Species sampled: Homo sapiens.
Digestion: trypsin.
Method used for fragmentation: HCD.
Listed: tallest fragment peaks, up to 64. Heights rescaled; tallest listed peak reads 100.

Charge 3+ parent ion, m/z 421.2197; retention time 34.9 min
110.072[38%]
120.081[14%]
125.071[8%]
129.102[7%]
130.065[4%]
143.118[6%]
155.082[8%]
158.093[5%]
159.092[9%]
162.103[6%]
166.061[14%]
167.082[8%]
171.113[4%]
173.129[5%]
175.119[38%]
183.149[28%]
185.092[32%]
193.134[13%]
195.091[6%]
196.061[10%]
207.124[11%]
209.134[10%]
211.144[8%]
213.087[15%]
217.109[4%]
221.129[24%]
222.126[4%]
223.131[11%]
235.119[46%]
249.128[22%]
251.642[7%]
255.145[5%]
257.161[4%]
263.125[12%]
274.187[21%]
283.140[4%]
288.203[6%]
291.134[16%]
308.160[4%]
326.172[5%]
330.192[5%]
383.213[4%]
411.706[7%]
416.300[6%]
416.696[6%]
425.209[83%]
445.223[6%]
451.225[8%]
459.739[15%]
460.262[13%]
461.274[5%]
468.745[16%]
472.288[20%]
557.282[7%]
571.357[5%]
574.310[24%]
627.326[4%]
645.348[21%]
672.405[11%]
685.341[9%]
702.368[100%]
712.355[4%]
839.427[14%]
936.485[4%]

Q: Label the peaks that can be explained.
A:
m/z 175.119: y1
m/z 274.187: y2
m/z 460.262: y3
m/z 574.310: y4
m/z 645.348: y5
m/z 702.368: y6
m/z 839.427: y7
m/z 936.485: y8
m/z 468.745: y8++
m/z 213.087: b2
m/z 326.172: b3
m/z 158.093: y1-NH3
m/z 257.161: y2-NH3
m/z 222.126: y3-NH3++
m/z 557.282: y4-NH3
m/z 685.341: y6-NH3
m/z 411.706: y7-NH3++
m/z 308.160: b3-H2O
m/z 185.092: a2
m/z 183.149: int. PL-CO
m/z 207.124: int. PH-CO
m/z 211.144: int. PL
m/z 235.119: int. PH
m/z 110.072: imm(H)
m/z 159.092: imm(W)

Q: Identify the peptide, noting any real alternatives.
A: DPLPHGANWVR
P(correct): 99%